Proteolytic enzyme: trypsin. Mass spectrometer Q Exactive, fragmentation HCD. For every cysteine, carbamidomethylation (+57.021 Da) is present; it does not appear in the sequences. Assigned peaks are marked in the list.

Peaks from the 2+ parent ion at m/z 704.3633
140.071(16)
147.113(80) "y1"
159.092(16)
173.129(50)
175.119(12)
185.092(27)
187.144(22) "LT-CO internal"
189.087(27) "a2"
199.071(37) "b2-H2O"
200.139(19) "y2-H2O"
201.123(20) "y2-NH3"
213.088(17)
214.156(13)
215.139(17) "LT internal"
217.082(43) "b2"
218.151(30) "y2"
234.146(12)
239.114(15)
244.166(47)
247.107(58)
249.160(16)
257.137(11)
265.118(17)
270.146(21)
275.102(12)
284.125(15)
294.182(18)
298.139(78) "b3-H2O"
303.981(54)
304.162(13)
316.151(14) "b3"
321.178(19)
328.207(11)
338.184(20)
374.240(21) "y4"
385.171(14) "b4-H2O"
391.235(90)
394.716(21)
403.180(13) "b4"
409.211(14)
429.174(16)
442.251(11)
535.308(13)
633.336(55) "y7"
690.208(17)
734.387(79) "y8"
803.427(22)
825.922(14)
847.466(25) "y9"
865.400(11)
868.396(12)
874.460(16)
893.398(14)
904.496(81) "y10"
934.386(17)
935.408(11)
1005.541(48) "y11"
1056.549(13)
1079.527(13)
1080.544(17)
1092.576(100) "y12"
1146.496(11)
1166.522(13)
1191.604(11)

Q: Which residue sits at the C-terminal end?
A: It is lysine (K).

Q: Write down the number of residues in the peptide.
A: 15 amino acid residues.

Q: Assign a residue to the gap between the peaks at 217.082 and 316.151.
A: The two peaks differ by 99.069; this matches valine (V), residue mass 99.068.

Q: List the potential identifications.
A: DTVSTGLTGAMGVAK [secure]

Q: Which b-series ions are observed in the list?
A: b2, b3 and b4.

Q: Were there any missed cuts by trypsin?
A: The peptide contains none.

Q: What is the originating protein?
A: Perilipin-4 (PLIN4, A0A3Q1LS93), residues 302 to 316.

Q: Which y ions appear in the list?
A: y1, y2, y4, y7, y8, y9, y10, y11 and y12.